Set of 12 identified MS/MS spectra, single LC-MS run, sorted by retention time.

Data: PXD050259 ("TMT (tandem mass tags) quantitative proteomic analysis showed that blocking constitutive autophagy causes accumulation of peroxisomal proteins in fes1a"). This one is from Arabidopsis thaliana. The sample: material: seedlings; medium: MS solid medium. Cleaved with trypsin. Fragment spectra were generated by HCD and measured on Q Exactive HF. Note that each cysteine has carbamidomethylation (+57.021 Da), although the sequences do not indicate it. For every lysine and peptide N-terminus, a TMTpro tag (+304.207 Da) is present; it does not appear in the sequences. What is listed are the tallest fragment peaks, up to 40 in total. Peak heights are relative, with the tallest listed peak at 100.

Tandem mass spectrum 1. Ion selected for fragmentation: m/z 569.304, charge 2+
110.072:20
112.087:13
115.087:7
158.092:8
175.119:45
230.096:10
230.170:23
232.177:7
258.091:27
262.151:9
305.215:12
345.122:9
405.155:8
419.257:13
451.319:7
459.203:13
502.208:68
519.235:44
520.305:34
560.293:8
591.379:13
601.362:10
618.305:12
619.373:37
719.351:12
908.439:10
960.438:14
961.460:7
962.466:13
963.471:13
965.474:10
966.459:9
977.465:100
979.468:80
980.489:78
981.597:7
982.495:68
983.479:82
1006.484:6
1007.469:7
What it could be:
- NTVPCSR (almost certain)
Annotated peaks: y1 (175.119), y2 (262.151), y4 (519.235), y5 (618.305), y6 (719.351), b1 (419.257), b2 (520.305), b3 (619.373), y1-NH3 (158.092), y3-NH3 (405.155), y4-NH3 (502.208), b3-H2O (601.362), a3 (591.379), parent-H2O 2+ (560.293), int. PCS (345.122), imm(R-NH3) (112.087), tag ion (305.215)

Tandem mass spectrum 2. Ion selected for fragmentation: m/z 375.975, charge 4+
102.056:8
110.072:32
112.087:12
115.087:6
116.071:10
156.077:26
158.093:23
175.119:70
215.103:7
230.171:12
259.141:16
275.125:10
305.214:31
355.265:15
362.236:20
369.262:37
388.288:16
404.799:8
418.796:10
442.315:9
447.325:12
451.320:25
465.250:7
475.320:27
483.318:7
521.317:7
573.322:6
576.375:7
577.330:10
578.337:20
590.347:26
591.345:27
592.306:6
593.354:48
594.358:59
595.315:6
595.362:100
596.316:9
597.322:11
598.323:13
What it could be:
- KVEATAHH (highly likely)
Annotated peaks: y1 (156.077), b1 2+ (369.262), b2 2+ (418.796), b3 2+ (483.318), y2-H2O (275.125), imm(E) (102.056), imm(H) (110.072), tag ion (305.214)

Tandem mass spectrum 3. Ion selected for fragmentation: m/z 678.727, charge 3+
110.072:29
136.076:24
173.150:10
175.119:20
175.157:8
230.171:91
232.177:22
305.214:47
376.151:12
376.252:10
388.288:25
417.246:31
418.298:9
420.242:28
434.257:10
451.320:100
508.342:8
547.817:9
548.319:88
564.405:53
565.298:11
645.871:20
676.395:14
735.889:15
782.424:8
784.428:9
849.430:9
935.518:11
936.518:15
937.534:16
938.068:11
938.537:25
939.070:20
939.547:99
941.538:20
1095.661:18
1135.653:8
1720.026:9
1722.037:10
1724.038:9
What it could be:
- DKGADPYDLK (highly likely)
Annotated peaks: y1 (451.320), y2 (564.405), y5 (939.547), b1 (420.242), b5 2+ (548.319), b8 2+ (735.889), int. DPY (376.151), int. KGAD (676.395), imm(Y) (136.076), tag ion (305.214)

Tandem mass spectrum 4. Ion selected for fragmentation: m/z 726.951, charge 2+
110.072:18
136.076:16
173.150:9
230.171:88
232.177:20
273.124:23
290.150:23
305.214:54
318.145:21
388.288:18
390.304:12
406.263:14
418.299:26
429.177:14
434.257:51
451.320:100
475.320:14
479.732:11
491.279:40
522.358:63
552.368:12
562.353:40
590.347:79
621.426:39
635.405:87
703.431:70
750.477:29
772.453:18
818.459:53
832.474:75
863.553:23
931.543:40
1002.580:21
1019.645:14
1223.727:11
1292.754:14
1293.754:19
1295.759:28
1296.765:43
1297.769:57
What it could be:
- EGVIEVAK (almost certain)
Annotated peaks: y1 (451.320), y2 (522.358), y3 (621.426), y5 (863.553), y7 (1019.645), b1 (434.257), b2 (491.279), b3 (590.347), b4 (703.431), b5 (832.474), b6 (931.543), b7 (1002.580), a1 (406.263), a3 (562.353), tag ion (305.214)

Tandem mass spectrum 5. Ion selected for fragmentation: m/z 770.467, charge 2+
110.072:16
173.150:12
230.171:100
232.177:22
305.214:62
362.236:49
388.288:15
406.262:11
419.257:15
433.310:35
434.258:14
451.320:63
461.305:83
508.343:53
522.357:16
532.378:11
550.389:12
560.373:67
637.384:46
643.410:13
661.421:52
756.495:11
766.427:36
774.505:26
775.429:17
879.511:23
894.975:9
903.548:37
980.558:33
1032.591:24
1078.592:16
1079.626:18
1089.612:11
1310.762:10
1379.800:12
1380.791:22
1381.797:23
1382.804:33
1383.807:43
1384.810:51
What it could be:
- GVVTLEEGK (almost certain)
Annotated peaks: y1 (451.320), y2 (508.343), y3 (637.384), y4 (766.427), y5 (879.511), y6 (980.558), y7 (1079.626), b1 (362.236), b2 (461.305), b3 (560.373), b4 (661.421), b5 (774.505), b6 (903.548), b7 (1032.591), b8 (1089.612), b4-H2O (643.410), b5-H2O (756.495), a2 (433.310), a3 (532.378), tag ion (305.214)

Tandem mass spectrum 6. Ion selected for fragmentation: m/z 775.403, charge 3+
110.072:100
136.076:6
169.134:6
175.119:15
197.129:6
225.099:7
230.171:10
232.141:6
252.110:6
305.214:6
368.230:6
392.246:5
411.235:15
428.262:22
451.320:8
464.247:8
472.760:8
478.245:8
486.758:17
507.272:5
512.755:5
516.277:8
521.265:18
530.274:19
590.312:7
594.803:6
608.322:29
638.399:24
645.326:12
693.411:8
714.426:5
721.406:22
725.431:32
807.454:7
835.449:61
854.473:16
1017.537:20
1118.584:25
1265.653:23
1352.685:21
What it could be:
- SESINHSFTYESPLPVGR (almost certain)
Annotated peaks: y1 (175.119), y2 (232.141), y4 (428.262), y6 (638.399), y7 (725.431), y8 (854.473), y9 (1017.537), y10 (1118.584), y11 (1265.653), y12 (1352.685), b1 (392.246), b3 (608.322), b4 (721.406), b5 (835.449), b6 2+ (486.758), b7 2+ (530.274), y4-NH3 (411.235), b3-H2O (590.312), b6-NH3 2+ (478.245), b7-H2O 2+ (521.265), b8-H2O 2+ (594.803), b9-H2O 2+ (645.326), a4 (693.411), a5 (807.454), int. PV-CO (169.134), int. PV (197.129), int. HS (225.099), int. NH (252.110), imm(H) (110.072), imm(Y) (136.076), tag ion (305.214)

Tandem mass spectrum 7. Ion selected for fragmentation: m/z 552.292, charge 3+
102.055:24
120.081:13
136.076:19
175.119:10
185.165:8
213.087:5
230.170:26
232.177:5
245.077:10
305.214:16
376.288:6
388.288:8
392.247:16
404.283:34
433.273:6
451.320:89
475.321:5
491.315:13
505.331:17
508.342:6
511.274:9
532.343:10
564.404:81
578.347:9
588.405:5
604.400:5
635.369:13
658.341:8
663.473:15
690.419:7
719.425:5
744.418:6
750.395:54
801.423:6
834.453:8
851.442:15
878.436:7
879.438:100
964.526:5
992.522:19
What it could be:
- SIVDDYFAQHR (highly likely)
Annotated peaks: y1 (175.119), y4 (511.274), y5 (658.341), b1 (392.247), b2 (505.331), b3 (604.400), b4 (719.425), b5 (834.453), imm(F) (120.081), imm(Y) (136.076), tag ion (305.214)
Likely interfering peptide: VSSGDELVLK (3+, m/z 552.33): y1 (451.320), b2 (491.315), y2 (564.404), b3 (578.347), b4 (635.369), y3 (663.473), b5 (750.395), b6 (879.438), b7 (992.522)

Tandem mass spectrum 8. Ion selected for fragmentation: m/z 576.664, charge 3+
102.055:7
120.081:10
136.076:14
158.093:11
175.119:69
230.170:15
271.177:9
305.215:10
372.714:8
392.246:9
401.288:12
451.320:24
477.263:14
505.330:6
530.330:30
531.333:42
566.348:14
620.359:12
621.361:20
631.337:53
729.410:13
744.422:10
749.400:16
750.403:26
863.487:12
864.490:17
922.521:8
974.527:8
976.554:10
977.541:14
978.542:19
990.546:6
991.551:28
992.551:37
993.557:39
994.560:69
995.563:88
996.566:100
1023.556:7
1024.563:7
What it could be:
- GDPGIAALYDK (almost certain)
Annotated peaks: y1 (451.320), y2 (566.348), y3 (729.410), b2 (477.263), b4 (631.337), b5 (744.422), parent 2+ (864.490), imm(Y) (136.076), tag ion (305.215)
Likely interfering peptide: SIDELLR (2+, m/z 575.34): y1 (175.119), y3 (401.288), b2 (505.330), y4 (530.330), b3 (620.359), b4 (749.400)

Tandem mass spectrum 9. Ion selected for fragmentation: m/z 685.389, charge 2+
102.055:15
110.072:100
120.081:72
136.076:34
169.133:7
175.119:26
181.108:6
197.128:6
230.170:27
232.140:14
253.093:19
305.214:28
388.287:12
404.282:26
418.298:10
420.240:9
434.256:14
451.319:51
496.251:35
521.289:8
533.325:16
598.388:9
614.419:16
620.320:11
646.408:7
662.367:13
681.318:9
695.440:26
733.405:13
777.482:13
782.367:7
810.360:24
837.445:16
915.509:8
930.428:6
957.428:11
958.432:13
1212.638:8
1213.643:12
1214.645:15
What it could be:
- IDLIDSYAR (almost certain)
Annotated peaks: y1 (175.119), y4 (496.251), y7 (837.445), b1 (418.298), b2 (533.325), b3 (646.408), imm(Y) (136.076), tag ion (305.214)

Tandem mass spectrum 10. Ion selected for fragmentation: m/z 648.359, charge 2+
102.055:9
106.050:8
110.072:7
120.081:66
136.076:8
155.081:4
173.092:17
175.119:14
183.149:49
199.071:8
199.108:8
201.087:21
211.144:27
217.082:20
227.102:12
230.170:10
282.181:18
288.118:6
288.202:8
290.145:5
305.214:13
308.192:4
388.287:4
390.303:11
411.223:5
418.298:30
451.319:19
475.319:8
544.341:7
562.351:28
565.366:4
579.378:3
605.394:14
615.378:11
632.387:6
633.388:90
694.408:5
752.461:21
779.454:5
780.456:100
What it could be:
- IGSAFPIAES (almost certain)
Annotated peaks: y1 (106.050), b1 (418.298), b2 (475.319), b3 (562.351), b4 (633.388), b5 (780.456), y2-H2O (217.082), y3-H2O (288.118), b3-H2O (544.341), b4-H2O (615.378), a1 (390.303), a4 (605.394), a5 (752.461), int. AE-CO (173.092), int. PI-CO (183.149), int. AE (201.087), int. PI (211.144), int. PIA (282.181), int. PIAE (411.223), imm(E) (102.055), imm(F) (120.081), tag ion (305.214)

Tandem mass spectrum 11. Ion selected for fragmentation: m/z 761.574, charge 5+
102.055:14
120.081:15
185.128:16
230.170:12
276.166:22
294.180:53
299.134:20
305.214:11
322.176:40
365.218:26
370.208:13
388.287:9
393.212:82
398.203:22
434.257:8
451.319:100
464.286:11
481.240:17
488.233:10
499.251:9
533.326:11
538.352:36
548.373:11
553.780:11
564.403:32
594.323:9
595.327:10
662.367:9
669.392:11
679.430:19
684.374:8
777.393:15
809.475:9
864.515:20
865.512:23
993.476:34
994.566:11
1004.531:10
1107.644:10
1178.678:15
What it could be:
- EVEDSELADVAAVSAGNNDEIGNM(ox)IAEAMSK (highly likely)
Annotated peaks: y1 (451.319), y2 (538.352), y3 (669.392), b1 (434.257), b2 (533.326), b3 (662.367), b4 (777.393), b6 (993.476), imm(E) (102.055), tag ion (305.214)

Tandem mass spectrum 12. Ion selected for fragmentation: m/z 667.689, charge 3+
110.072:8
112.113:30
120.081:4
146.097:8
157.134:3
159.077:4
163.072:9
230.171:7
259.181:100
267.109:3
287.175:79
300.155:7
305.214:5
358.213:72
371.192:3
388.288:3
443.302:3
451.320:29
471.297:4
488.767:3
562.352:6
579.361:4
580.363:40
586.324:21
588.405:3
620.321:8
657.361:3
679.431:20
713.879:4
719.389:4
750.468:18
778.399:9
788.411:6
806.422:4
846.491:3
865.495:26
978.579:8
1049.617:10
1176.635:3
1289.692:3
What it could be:
- AEDVSVAEAIHEIVASG (highly likely)
Annotated peaks: y2 (163.072), b3 (620.321), b4 (719.389), b5 (806.422), b10 (1289.692), b11 2+ (713.879), b12 2+ (778.399), b5-H2O (788.411), imm(H) (110.072), tag ion (305.214)